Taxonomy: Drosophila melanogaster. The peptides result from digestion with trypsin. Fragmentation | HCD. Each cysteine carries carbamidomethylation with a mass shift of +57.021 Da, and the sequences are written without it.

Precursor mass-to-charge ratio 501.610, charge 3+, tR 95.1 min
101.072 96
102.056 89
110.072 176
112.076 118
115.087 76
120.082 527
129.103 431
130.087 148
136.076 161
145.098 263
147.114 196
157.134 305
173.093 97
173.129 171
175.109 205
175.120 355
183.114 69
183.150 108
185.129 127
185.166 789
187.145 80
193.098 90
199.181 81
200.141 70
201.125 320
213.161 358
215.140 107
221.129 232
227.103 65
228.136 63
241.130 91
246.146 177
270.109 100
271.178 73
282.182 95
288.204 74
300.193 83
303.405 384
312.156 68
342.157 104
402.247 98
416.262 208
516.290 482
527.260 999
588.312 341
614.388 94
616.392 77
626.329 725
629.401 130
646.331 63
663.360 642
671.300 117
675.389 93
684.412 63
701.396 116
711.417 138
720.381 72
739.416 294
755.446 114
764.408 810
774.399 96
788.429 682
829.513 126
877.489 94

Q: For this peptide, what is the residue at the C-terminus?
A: R = arginine.

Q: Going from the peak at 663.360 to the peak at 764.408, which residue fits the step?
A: A gap of 101.048 fits threonine (T), residue mass 101.048.

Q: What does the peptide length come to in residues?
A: 13 residues in total.

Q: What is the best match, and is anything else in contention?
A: TRPGDVLTFNNIR
Conf.: 99%
Alternatives: -

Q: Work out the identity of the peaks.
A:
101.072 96 ?
102.056 89 ?
110.072 176 ?
112.076 118 ?
115.087 76 ?
120.082 527 F immonium
129.103 431 ?
130.087 148 ?
136.076 161 ?
145.098 263 ?
147.114 196 ?
157.134 305 ?
173.093 97 ?
173.129 171 ?
175.109 205 ?
175.120 355 y(1)
183.114 69 ?
183.150 108 ?
185.129 127 ?
185.166 789 ?
187.145 80 ?
193.098 90 ?
199.181 81 ?
200.141 70 ?
201.125 320 ?
213.161 358 ?
215.140 107 ?
221.129 232 ?
227.103 65 ?
228.136 63 ?
241.130 91 b(2)-NH3
246.146 177 ?
270.109 100 internal PGD
271.178 73 y(2)-NH3
282.182 95 ?
288.204 74 y(2)
300.193 83 ?
303.405 384 ?
312.156 68 ?
342.157 104 ?
402.247 98 y(3)
416.262 208 ?
516.290 482 y(4)
527.260 999 b(5)
588.312 341 ?
614.388 94 ?
616.392 77 ?
626.329 725 b(6)
629.401 130 ?
646.331 63 y(5)-NH3
663.360 642 y(5)
671.300 117 ?
675.389 93 ?
684.412 63 ?
701.396 116 ?
711.417 138 a(7)
720.381 72 ?
739.416 294 b(7)
755.446 114 ?
764.408 810 y(6)
774.399 96 ?
788.429 682 ?
829.513 126 ?
877.489 94 y(7)

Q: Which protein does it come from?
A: IP11337p (CG5321, Q4V6I6), residues 365 to 377 (other genes whose proteins hold it: 1).

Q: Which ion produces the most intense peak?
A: The peak at m/z 527.260 is the ion b(5), which here means the first 5 residues (TRPGD), charge 1+.

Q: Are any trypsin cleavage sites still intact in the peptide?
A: Missed sites: 0.

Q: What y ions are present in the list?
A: y1, y2, y3, y4, y5, y6 and y7.